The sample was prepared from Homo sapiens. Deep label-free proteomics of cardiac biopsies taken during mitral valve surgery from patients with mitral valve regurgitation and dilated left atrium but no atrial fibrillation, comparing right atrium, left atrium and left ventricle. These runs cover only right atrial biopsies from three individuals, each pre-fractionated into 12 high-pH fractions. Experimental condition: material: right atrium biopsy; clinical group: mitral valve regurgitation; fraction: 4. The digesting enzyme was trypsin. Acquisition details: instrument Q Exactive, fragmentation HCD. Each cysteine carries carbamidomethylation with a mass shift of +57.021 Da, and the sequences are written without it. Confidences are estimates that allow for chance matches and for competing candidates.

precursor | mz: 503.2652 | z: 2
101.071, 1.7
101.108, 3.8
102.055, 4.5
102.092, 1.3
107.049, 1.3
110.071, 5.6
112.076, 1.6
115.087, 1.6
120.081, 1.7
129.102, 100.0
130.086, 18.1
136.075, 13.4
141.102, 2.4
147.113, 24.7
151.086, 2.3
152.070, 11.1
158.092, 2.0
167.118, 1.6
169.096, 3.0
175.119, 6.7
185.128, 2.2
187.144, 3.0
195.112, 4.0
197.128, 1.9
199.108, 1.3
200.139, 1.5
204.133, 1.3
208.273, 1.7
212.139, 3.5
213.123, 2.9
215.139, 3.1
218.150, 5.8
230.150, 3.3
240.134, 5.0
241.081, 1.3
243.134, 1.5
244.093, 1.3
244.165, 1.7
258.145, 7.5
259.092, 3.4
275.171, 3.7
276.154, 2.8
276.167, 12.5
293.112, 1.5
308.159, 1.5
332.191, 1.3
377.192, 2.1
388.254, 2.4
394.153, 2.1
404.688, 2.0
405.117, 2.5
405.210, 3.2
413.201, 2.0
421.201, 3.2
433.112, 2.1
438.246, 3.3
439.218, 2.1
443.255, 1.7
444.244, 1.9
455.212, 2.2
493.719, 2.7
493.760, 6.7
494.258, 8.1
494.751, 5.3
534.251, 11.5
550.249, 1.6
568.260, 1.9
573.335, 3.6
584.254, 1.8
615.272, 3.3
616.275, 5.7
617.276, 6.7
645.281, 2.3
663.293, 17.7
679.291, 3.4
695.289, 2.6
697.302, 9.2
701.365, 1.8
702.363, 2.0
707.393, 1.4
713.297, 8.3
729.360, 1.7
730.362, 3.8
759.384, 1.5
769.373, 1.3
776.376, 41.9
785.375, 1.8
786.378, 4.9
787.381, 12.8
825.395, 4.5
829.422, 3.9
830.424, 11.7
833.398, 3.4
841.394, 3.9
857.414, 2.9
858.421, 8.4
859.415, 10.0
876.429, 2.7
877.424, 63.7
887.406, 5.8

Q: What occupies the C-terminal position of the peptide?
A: R, that is, arginine.

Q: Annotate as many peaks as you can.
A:
175.119	y1
276.167	y2
405.210	y3
534.251	y4
663.293	y5
776.376	y6
877.424	y7
439.218	y7++
230.150	b2
730.362	b6
158.092	y1-NH3
645.281	y5-H2O
859.415	y7-H2O
212.139	b2-H2O
213.123	b2-NH3
101.108	a1
702.363	a6
494.258	parent-H2O++
494.751	parent-NH3++
102.055	imm. E

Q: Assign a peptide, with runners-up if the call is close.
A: KTLEEETR, probability 0.99
Probable second peptide in the scan: EREAELGAK (2+), giving y1 147.113, y2 218.150, y3 275.171, y4 388.254, b5 615.272, b7 785.375